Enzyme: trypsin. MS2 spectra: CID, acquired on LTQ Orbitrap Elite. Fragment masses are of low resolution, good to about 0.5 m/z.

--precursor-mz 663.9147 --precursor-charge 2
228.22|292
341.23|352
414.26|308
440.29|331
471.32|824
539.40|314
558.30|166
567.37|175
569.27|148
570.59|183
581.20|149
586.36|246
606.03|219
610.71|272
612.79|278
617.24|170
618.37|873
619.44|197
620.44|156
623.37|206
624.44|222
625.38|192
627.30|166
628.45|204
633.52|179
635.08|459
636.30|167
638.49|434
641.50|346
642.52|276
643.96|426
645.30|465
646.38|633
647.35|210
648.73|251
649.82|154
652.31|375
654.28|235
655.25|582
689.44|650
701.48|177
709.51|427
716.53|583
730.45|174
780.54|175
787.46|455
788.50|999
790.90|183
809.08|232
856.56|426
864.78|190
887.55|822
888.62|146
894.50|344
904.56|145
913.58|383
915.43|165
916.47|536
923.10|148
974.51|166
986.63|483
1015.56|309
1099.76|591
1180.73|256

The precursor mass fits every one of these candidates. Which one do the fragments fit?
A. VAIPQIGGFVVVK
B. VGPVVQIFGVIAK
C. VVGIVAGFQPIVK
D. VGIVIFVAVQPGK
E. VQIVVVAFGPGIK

Candidate E, VQIVVVAFGPGIK.

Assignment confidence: confident
Peak identities: 228.22 b2; 341.23 b3; 414.26 y4; 440.29 b4; 471.32 y5; 539.40 b5; 618.37 y6; 619.44 y6+i; 638.49 b6; 655.25 precursor-H2O^2; 689.44 y7; 709.51 b7; 788.50 y8; 856.56 b8; 887.55 y9; 888.62 y9+i; 913.58 b9; 986.63 y10; 1099.76 y11; 1180.73 b12